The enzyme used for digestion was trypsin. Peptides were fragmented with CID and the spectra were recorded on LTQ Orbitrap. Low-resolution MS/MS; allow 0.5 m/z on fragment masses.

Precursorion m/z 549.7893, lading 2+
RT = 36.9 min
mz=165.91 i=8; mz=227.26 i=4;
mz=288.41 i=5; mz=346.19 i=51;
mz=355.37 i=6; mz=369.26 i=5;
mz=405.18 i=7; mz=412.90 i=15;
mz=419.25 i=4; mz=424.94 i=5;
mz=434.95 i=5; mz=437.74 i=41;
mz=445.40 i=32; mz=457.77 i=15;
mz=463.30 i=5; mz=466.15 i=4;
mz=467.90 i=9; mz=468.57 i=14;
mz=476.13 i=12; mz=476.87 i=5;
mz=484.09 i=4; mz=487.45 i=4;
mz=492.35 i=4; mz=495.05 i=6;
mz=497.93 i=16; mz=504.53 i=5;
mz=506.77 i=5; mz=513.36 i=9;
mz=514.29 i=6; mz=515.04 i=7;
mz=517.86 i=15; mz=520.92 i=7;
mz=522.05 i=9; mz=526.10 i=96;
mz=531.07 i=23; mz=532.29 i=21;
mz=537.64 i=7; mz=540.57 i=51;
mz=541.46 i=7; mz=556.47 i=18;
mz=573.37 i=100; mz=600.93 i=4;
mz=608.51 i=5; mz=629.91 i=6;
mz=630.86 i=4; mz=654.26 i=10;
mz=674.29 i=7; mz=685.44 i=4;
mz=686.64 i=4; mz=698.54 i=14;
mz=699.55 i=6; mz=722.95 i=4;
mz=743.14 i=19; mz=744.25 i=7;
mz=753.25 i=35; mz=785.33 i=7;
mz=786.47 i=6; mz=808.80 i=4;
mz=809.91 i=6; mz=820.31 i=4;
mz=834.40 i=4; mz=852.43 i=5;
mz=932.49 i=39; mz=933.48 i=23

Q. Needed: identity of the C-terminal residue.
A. Arginine, written R.

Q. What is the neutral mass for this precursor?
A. Result 1097.564 Da; calc: (m/z − 1.00728) × 2.

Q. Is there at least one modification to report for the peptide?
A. Yes, the peptide carries cyclisation to pyroglutamate on the N-terminus.

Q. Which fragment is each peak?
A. y3 +GNR 346.19, y4 +V 445.40, y5 +Q 573.37, y7 +GI 743.14, y8²⁺ +M 437.74, b4 412.90, b5 +I 526.10, b6 +Q 654.26, b7 +V 753.25, prec-H2O²⁺ 540.57, y7+i 744.25

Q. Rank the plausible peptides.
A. (-17.03)-QIMGIQVGNR, confident, 99%

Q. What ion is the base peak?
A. Peak at m/z 573.37, assigned y5: the last 5 residues (QVGNR), charge 1+.

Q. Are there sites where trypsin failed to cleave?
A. The peptide contains none.